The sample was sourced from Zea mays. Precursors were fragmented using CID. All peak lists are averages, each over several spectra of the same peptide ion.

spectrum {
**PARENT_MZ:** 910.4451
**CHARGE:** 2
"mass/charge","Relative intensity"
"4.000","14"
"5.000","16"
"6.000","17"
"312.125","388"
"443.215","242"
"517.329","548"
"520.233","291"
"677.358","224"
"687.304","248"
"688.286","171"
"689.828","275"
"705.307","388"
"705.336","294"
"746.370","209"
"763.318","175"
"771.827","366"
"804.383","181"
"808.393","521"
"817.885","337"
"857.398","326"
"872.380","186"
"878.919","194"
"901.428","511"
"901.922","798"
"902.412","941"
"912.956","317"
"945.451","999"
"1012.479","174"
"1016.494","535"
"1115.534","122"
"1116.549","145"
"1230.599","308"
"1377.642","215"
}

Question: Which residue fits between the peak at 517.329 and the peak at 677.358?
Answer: gap=160.029; residue=cysteine (C) with carbamidomethylation; residue mass=160.031

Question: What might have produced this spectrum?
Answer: ANGSLFDVAHMC[+57.0215]GLSLK
Conf.: secure

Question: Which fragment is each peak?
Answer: {"b4-H2O": 312.13, "b5": 443.22, "y5": 517.33, "y6": 677.36, "b7-H2O": 687.30, "b7-NH3": 688.29, "b7": 705.31, "b15-H2O^2": 771.83, "b8": 804.38, "y7": 808.39, "y15^2": 817.89, "b9-H2O": 857.40, "precursor-H2O^2": 901.43, "precursor-NH3^2": 901.92, "precursor-NH3^2+i": 902.41, "y8": 945.45, "b10": 1012.48, "y9": 1016.49, "y10": 1115.53, "y10+i": 1116.55, "y11": 1230.60, "y12": 1377.64}